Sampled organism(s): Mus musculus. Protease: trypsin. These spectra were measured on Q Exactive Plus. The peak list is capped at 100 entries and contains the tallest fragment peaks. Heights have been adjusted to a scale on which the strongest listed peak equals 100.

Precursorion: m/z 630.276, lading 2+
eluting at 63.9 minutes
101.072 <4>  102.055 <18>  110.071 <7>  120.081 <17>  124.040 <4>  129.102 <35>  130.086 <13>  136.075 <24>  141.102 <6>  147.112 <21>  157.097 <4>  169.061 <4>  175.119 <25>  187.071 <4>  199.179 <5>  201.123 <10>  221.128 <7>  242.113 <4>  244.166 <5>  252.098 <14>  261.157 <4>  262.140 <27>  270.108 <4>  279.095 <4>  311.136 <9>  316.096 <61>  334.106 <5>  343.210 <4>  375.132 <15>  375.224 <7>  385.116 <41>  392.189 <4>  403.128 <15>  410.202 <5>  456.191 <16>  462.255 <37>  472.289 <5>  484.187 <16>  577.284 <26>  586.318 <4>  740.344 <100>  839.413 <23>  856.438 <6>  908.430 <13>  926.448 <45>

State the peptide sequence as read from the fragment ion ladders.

Converting the precursor at m/z 630.276 (2+) to neutral mass gives 1258.537 Da.

For the y series, read from the C-terminus and start from water plus a proton (19.018):
y1 147.112: +128.094 = K
y2 262.140: +115.028 = D
y3 375.224: +113.084 = L/I
y4 462.255: +87.031 = S
y5 577.284: +115.029 = D
y6 740.344: +163.060 = Y
y7 839.413: +99.069 = V
y8 926.448: +87.035 = S
Going from the last y ion to the whole peptide (MH+): 333.10 = possibly M(+15.99) + W

b ladder (N-terminus first), start = proton (1.007):
b 187.071: +186.064 = possibly W, or A + D, or E + G
b 334.106: +147.035 = M(+15.99)

Sequence with mass gaps: [186.064]M[Oxidation]SVYDSLDK. L = Leu or Ile.

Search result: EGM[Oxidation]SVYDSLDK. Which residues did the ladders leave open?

The gap of 186.064 is EG, calculated 186.064.
The whole peptide comes to 1258.539 Da, against 1258.537 measured.

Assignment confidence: 0.99
Fragment matches: 102.055 (a1) | 129.102 (y1-H2O) | 130.086 (y1-NH3) | 136.075 (Y immonium) | 147.112 (y1) | 169.061 (b2-H2O) | 187.071 (b2) | 201.123 (int. SL) | 262.140 (y2) | 270.108 (b3-CH4SO) | 279.095 (int. YD) | 316.096 (b3-H2O) | 334.106 (b3) | 375.224 (y3) | 403.128 (b4-H2O) | 462.255 (y4) | 577.284 (y5) | 740.344 (y6) | 839.413 (y7) | 908.430 (y8-H2O) | 926.448 (y8)